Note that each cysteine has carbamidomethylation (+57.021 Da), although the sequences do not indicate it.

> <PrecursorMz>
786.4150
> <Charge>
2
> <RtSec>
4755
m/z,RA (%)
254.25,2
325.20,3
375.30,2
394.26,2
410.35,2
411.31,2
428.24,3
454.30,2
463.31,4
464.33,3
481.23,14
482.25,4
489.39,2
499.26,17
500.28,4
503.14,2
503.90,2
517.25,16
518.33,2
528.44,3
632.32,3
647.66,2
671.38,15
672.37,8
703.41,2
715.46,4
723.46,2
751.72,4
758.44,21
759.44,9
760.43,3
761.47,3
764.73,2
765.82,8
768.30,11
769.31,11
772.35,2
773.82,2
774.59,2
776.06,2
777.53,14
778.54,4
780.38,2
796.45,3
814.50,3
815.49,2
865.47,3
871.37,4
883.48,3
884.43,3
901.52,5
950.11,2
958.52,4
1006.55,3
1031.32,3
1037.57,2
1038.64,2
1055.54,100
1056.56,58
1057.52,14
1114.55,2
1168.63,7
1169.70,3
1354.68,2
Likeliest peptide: AASSSLPSLSPAQLDK
P(correct): 99%
Could also be: none close
Calculated monoisotopic mass: 1570.8203 Da
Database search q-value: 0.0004
Fragment annotation:
1055.54 → y10
1056.56 → y10 13C
758.44 → y7
499.26 → b6-H2O
517.25 → b6
671.38 → y6
777.53 → prec-H2O++
759.44 → y7 13C
672.37 → y6 13C
1168.63 → y11
901.52 → b10
715.46 → y14++
958.52 → y9
814.50 → b9
883.48 → b10-H2O
796.45 → b9-H2O
528.44 → y10++
503.14 → y4
375.30 → y3
1038.64 → y10-NH3
815.49 → b9 13C
489.39 → a6
518.33 → b6 13C
1037.57 → y10-H2O

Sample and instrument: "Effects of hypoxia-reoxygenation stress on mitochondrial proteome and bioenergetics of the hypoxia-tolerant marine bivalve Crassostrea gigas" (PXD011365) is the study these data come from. Sampled organism(s): Magallana gigas. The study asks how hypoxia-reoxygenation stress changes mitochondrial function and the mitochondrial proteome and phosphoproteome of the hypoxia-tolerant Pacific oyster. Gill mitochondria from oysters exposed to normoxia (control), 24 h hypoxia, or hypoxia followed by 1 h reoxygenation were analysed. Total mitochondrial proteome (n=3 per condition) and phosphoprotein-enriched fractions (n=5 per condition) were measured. Recorded for this sample: material: gill mitochondria; extract: phosphoprotein-enriched mitochondrial proteins. Proteolytic enzyme: trypsin. Spectra were acquired by CID fragmentation. Fragment masses are of low resolution, good to about 0.5 m/z.